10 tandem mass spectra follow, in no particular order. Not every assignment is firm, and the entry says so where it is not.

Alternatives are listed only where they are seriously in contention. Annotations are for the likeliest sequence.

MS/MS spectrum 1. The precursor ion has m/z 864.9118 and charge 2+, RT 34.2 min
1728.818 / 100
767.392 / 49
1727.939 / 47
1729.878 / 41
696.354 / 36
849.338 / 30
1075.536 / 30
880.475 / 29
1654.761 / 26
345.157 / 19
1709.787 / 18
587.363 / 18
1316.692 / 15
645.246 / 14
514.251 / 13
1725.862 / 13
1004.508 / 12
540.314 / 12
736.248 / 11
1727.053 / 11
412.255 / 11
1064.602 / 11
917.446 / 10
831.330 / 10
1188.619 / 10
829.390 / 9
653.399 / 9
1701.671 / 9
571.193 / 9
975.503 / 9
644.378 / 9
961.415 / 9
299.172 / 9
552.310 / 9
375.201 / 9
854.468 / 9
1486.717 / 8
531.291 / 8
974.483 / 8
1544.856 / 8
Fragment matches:
552.310,y4
696.354,y6
767.392,y7
880.475,y8
1064.602,y10
345.157,b2
736.248,b5
849.338,b6
375.201,y7-H2O 2+
831.330,b6-H2O
1728.818,p
Putative IDs:
* [Carbamidomethyl]-WTC[Carbamidomethyl]C[Carbamidomethyl]ALLAGSEYLK	75%

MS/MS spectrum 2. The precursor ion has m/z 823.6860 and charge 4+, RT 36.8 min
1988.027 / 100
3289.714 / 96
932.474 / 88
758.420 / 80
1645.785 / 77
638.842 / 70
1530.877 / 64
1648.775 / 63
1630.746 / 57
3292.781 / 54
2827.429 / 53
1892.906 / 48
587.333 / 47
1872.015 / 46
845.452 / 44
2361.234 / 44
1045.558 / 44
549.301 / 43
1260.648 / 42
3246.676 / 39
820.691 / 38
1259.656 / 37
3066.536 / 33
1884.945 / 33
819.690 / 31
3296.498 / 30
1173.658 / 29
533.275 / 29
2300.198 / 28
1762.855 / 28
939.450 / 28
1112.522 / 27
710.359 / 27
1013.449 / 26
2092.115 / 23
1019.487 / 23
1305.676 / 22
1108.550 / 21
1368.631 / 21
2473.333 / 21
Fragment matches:
758.420,y7
845.452,y8
932.474,y9
1045.558,y10
1173.658,y11
587.333,y11 2+
1530.877,y14
1988.027,y18
2827.429,y26
1108.550,b10
710.359,b13 2+
1648.775,b15
1892.906,b17
1630.746,b15-H2O
Putative IDs:
* IITHPNFNGNT[Dehydrated]LDNDIMLIKLSSPATLNSR	20%
* IITHPNFNGNTLD[Dehydrated]NDIMLIKLSSPATLNSR	15%
The peaks do not settle the modification site.

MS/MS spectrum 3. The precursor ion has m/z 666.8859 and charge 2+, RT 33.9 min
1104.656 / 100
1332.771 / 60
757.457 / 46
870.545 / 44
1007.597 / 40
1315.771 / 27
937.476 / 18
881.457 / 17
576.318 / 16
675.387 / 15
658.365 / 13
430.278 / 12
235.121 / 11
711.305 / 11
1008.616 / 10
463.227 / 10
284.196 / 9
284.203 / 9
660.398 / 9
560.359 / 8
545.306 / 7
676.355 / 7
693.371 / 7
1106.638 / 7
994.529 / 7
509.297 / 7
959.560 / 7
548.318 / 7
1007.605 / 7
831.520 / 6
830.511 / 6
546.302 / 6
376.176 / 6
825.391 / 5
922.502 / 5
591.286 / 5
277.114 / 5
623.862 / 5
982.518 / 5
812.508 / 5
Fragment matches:
430.278,y3
545.306,y4
757.457,y6
870.545,y7
1007.597,y8
1104.656,y9
463.227,b4
576.318,b5
675.387,b6
548.318,a5
658.365,p-NH3 2+
1332.771,p
235.121,PH internal
560.359,PHLVL internal
Putative IDs:
* LDPHLVLDQLR[Methyl]	80%
* LDPHLVLD[Methyl]QLR	5%
The peaks do not settle the modification site.

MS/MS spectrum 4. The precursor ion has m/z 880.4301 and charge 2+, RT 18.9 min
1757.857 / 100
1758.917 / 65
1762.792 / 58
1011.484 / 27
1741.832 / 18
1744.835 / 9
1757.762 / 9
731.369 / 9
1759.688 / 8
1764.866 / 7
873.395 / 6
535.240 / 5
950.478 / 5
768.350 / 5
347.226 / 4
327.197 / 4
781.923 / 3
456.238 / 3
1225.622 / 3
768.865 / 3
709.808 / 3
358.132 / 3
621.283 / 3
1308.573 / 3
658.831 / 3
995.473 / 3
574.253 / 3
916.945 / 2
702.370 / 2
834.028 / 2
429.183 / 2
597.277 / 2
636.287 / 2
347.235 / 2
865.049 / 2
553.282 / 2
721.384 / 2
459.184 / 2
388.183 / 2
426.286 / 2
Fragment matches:
1011.484,y10
1225.622,y12
535.240,b4
636.287,b5
388.183,b3-H2O
731.369,b6-H2O
Putative IDs:
* EYLETLPSGEHSGVNK	60%

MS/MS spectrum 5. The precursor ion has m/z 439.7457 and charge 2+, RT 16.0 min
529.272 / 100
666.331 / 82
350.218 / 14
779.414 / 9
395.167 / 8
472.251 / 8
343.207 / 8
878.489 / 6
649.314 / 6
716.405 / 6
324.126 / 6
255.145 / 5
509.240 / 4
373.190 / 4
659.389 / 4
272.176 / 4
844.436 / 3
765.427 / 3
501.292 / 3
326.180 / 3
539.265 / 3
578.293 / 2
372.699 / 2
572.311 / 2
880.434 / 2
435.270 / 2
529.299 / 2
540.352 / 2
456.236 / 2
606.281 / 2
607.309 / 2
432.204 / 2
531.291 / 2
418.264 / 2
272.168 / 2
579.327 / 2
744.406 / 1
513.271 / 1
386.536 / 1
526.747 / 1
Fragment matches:
272.168,y2
343.207,y3
472.251,y4
529.272,y5
666.331,y6
779.414,y7
350.218,b3
255.145,y2-NH3
326.180,y3-NH3
395.167,HGEA internal
Putative IDs:
* VLHGEAPR	99%
Chemical formula: C38H63N13O11; Matched intensity: 74%; Cleavages seen: 6 of 7; Protein: Eukaryotic translation initiation factor 3 subunit B (Eif3b, Q8JZQ9)

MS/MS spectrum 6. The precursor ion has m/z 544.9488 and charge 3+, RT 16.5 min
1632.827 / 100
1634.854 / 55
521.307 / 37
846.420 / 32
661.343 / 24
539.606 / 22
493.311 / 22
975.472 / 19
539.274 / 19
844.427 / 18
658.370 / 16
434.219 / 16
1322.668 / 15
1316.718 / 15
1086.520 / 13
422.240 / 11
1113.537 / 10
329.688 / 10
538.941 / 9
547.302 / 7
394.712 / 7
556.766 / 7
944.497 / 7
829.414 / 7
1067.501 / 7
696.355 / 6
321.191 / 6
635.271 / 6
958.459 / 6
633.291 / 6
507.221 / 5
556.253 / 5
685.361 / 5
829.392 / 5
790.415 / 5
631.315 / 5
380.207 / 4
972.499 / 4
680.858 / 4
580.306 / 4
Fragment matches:
434.219,y3
547.302,y4
661.343,y5
846.420,y7
975.472,y8
556.766,y9 2+
422.240,b4
521.307,b5
658.370,b6
329.688,b6 2+
844.427,b8
972.499,b9
1086.520,b10
829.392,y7-NH3
958.459,y8-NH3
321.191,b3-H2O
493.311,a5
944.497,a9
538.941,p-H2O 3+
539.274,p-NH3 3+
1632.827,p
539.606,p-NH3 3+ M+1
Putative IDs:
* QPIT[Dehydrated]VHEGQNIC[Carbamidomethyl]VR	85%
Chemical formula: C69H113N23O21S; Matched intensity: 71%; Cleavages seen: 8 of 13; Protein: Protein arginine N-methyltransferase 5 (Prmt5, Q8CIG8)

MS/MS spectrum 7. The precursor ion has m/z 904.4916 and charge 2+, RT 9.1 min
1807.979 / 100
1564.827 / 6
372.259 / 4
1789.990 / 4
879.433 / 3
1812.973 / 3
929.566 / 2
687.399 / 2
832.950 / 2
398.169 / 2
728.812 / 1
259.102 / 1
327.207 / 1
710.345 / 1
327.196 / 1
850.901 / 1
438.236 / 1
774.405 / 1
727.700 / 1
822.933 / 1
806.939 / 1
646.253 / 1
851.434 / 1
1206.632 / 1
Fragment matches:
372.259,y3
929.566,y7
327.207,b3
879.433,b8
1564.827,b13
438.236,b4-H2O
710.345,b12-NH3 2+
774.405,b13-NH3 2+
822.933,b14-NH3 2+
851.434,a8
1807.979,p
Putative IDs:
* VVQEQGTHPK[Carbamidomethyl]FQKPK	35%

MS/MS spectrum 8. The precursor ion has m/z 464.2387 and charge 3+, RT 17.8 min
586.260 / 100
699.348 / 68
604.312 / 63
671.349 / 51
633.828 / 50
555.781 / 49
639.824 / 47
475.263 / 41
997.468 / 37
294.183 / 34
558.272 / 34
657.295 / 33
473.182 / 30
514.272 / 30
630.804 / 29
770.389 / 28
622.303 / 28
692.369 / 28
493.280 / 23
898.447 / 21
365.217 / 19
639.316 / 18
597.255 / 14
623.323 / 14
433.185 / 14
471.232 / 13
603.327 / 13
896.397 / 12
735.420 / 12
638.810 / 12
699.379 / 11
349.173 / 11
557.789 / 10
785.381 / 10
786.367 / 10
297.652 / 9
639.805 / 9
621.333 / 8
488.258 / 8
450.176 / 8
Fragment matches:
294.183,y2
365.217,y3
493.280,y4
621.333,y5
692.369,y6
557.789,y9 2+
639.316,y10 2+
471.232,b3
586.260,b4
699.348,b5
770.389,b6
898.447,b7
475.263,y4-H2O
604.312,y5-NH3
630.804,y10-NH3 2+
671.349,a5
473.182,YH[Carbamidomethyl]D internal
Putative IDs:
* LYH[Carbamidomethyl]DIAQQAFK	70%

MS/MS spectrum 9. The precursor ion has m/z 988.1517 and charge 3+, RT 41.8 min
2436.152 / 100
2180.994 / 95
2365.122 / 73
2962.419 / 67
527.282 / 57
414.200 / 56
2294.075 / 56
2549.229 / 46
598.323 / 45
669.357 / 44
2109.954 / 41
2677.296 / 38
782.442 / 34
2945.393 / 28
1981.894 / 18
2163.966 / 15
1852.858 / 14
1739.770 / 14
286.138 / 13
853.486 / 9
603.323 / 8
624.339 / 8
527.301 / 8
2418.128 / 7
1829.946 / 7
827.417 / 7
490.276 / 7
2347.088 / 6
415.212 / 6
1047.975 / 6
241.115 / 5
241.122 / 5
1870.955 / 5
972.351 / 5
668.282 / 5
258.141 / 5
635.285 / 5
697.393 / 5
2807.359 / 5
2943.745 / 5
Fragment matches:
603.323,y5
827.417,y7
1739.770,y14
1852.858,y15
1981.894,y16
2109.954,y17
2180.994,y18
2294.075,y19
2365.122,y20
2436.152,y21
2549.229,y22
2677.296,y23
286.138,b2
414.200,b3
527.282,b4
598.323,b5
669.357,b6
782.442,b7
853.486,b8
2163.966,y18-NH3
2347.088,y20-H2O
2418.128,y21-H2O
2962.419,p
Putative IDs:
* [Carbamidomethyl]-VEQIAAIAQELNELDYYDSHNVNTR	70%
* VE[Carbamidomethyl]QIAAIAQELNELDYYDSHNVNTR	5%
The peaks do not settle the modification site.

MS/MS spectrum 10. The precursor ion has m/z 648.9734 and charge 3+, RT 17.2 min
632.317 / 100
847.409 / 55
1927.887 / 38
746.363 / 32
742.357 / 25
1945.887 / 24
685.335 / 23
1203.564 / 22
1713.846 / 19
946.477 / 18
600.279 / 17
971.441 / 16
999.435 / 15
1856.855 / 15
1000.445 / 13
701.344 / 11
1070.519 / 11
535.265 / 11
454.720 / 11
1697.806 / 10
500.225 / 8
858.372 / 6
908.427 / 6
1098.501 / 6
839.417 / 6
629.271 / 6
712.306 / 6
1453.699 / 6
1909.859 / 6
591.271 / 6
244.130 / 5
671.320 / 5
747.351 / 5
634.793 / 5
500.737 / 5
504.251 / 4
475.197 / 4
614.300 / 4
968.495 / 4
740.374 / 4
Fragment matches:
535.265,y4
632.317,y5
746.363,y6
847.409,y7
946.477,y8
1203.564,y10
1713.846,y15
475.197,b4
685.335,b6
742.357,b7
839.417,b8
999.435,b9
500.225,b9 2+
1098.501,b10
600.279,b11 2+
614.300,y5-H2O
1453.699,y13-NH3
1856.855,y16-NH3
591.271,b11-H2O 2+
971.441,a9
1070.519,a10
244.130,DK internal
1000.445,b9 M+1
Putative IDs:
* AC[Carbamidomethyl]DKPIGPC[Carbamidomethyl]VTNPC[Carbamidomethyl]VTR	99%
Chemical formula: C79H133N25O26S3; Matched intensity: 74%; Cleavages seen: 10 of 16; Protein: Keratin, type I cuticular Ha3-II (Krt33b, Q61897)

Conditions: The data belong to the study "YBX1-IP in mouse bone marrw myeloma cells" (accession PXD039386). The sample was taken from Mus musculus. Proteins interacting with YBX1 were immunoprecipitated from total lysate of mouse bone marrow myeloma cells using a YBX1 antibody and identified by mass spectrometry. Experimental condition: material: bone marrow myeloma cells; treatment: immunoprecipitation with anti-YBX1 antibody; extract: YBX1 immunoprecipitate, in-gel trypsin digest. enzyme=trypsin. Mass spectrometer: Q Exactive HF. Fragmentation method: CID.